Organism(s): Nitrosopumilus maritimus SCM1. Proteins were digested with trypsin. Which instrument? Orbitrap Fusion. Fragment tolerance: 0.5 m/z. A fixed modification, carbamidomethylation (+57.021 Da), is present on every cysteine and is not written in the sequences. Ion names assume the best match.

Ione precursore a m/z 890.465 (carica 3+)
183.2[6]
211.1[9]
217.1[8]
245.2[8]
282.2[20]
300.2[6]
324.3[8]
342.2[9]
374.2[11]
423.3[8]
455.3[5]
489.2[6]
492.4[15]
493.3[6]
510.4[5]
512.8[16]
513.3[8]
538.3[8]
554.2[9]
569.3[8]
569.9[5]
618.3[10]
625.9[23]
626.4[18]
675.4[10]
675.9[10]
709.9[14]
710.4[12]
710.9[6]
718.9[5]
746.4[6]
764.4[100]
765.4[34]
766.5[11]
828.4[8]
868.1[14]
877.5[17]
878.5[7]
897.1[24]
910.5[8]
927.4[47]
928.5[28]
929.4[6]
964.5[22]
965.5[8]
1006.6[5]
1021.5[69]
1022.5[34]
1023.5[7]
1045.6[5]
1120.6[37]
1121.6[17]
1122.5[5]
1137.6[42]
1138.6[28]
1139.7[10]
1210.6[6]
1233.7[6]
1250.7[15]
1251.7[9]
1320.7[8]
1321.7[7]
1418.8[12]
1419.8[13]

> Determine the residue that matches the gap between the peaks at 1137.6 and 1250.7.
Gap 113.1: leucine or isoleucine (L/I), residue mass 113.1.

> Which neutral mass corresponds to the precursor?
2668.373 Da, found by subtracting 1.00728 from the m/z and multiplying the difference by 3.

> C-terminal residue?
Lysine, K.

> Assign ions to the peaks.
423.3 is y3, 538.3 is y4, 764.4 is y6, 877.5 is y7, 964.5 is y8, 1021.5 is y9, 1120.6 is y10, 1320.7 is y12, 1419.8 is y13, 245.2 is b2, 374.2 is b3, 828.4 is b7, 927.4 is b8, 512.8 is b9 2+, 1137.6 is b10, 569.3 is b10 2+, 1250.7 is b11, 625.9 is b11 2+, 675.4 is b12 2+, 718.9 is b13 2+, 897.1 is b17 2+, 746.4 is y6-H2O, 910.5 is b8-NH3, 1006.6 is b9-H2O, 1418.8 is b13-H2O, 709.9 is b13-H2O 2+, 217.1 is a2, 765.4 is y6 13C, 878.5 is y7 13C, 928.5 is b8 13C, 965.5 is y8 13C, 1022.5 is y9 13C, 1121.6 is y10 13C, 1138.6 is b10 13C, 1251.7 is b11 13C, 1321.7 is y12 13C

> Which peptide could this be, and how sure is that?
MIEPNQDVPIIVSLVGSIPEDFEK
Probability correct: 99%
Lower-ranked matches: none

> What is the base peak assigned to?
The annotation at m/z 764.4 is y6, which stands for the last 6 residues (PEDFEK), charge 1+.